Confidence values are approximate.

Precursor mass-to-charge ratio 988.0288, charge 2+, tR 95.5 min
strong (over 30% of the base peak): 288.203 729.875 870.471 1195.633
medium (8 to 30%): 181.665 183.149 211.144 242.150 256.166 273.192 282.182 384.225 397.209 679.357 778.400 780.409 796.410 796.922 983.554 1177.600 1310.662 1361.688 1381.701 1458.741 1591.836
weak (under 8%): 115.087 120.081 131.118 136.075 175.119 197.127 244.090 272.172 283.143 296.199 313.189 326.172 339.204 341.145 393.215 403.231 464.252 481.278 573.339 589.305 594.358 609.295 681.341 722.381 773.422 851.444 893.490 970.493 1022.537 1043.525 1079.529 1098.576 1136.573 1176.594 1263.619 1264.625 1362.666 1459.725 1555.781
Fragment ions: [(175.119, "y1"), (288.203, "y2"), (403.231, "y3"), (573.339, "y5"), (773.422, "y7"), (870.471, "y8"), (983.554, "y9"), (1098.576, "y10"), (1195.633, "y11"), (1310.662, "y12"), (1381.701, "y13"), (1591.836, "y15"), (256.166, "b3"), (384.225, "b4"), (481.278, "b5"), (594.358, "b6"), (851.444, "y16-H2O++"), (464.252, "b5-NH3"), (115.087, "a2"), (183.149, "internal PI-CO"), (211.144, "internal PI"), (242.150, "internal LQ"), (282.182, "internal PIA"), (313.189, "internal ALQ"), (326.172, "internal PDI"), (339.204, "internal LQP"), (397.209, "internal PIAD")]
Putative peptide: AALQPIADPDIPAEAVDLR
How sure: confident, 99%
Mods: none
Calculated monoisotopic mass: 1974.0422 Da
Precursor mass error: +0.4 ppm
Measured neutral mass: 1974.043 Da
Order not fixed by the main ion series: A1-L3, A13-E14, A15-V16
Probably co-isolated: FYQASSSEM[+15.9949]FGASPPPQNELTPFYPR, charge 3, m/z 988.79; its peaks: y2 272.172, y5 679.357, y6 780.409, y7 893.490, y8 1022.537, y9 1136.573, y11 1361.688, y12 1458.741

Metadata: Organism: Mycobacterium tuberculosis H37Rv. The sample was digested using trypsin. The measurements were made on Orbitrap Eclipse.